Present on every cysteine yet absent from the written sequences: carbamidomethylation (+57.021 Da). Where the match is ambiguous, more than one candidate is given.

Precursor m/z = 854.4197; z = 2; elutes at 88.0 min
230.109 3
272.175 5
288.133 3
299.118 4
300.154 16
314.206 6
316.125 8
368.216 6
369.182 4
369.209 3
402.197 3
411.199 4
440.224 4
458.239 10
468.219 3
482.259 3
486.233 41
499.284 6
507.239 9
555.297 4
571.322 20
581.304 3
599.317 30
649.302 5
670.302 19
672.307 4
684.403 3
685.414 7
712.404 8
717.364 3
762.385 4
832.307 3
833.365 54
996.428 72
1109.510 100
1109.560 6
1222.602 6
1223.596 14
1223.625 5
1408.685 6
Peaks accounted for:
b_3 300.154
y_4-H2O 402.197
a_4 458.239
b_4-H2O 468.219
b_4 486.233
y_5 507.239
a_5 571.322
b_5-H2O 581.304
b_5 599.317
y_6 670.302
a_6 684.403
b_6 712.404
y_7 833.365
y_8 996.428
y_9 1109.510
y_10 1222.602
y_11 1408.685
Assignment: GLEWIIYYYSDSAK 0.99
Modified residues: none
Elemental formula: C82H114N16O24
Calculated monoisotopic mass: 1706.8192 Da
Mass error: +3.3 ppm
Intensity explained: 78%
Backbone bonds with an ion: 7 of 13
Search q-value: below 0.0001
Residues the ladder does not order: G1-E3, S10-K14

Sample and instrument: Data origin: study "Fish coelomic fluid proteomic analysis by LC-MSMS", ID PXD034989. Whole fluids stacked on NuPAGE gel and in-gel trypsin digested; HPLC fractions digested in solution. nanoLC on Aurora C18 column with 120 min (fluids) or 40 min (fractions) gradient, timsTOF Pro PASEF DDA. Proteins were proteolysed with trypsin. Recorded on timsTOF Pro.